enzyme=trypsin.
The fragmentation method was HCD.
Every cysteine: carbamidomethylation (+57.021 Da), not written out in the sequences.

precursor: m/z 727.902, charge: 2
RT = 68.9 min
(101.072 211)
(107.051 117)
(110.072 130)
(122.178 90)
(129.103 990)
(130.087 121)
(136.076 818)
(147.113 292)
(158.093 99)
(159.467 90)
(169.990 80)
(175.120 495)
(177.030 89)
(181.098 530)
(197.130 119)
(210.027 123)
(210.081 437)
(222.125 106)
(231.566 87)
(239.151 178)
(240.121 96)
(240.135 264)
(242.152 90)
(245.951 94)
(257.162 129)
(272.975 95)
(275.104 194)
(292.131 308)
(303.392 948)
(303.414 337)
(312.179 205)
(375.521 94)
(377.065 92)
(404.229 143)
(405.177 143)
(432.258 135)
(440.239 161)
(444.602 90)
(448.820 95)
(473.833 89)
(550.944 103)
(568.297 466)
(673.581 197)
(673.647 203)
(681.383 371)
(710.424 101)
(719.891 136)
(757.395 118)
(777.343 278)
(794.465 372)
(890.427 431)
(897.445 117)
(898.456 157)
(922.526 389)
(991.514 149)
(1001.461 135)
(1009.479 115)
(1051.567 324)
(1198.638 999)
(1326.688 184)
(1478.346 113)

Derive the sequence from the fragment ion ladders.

Charge 2+ and m/z 727.902 put the neutral mass of the precursor at 1453.789 Da.

Stepping through the y ions from the C-terminus, beginning from water plus a proton (19.018):
y1 175.120: +156.102 = R
y2 312.179: +137.059 = H
y3 440.239: +128.060 = Q
y4 568.297: +128.058 = Q
y5 681.383: +113.086 = L/I
y6 794.465: +113.082 = L/I
y7 922.526: +128.061 = Q
y8 1051.567: +129.041 = E
y9 1198.638: +147.071 = F
y10 1326.688: +128.050 = Q
The last y ion falls 128.11 short of MH+, which corresponds to K

b ladder as read from the N-terminus, with a proton (1.007) as the base:
b2 257.162: +256.155 = a gap that fits K + Q (order open)
b3 404.229: +147.067 = F

We match the spectrum to KQFEQLIQQHR, calculated mass 1453.779 Da. The masses do not tell L from I, so that choice is not read from the ladders.

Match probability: 99%
Interpreted peaks:
y_1	175.120
y_2	312.179
y_3	440.239
y_4	568.297
y_5	681.383
y_6	794.465
y_7	922.526
y_8	1051.567
y_9	1198.638
y_10	1326.688
b_2	257.162
b_3	404.229
y_1-NH3	158.093
b_2-H2O	239.151
b_2-NH3	240.135
b_6-NH3	757.395
internal QFE	405.177
immonium Q	101.072
immonium H	110.072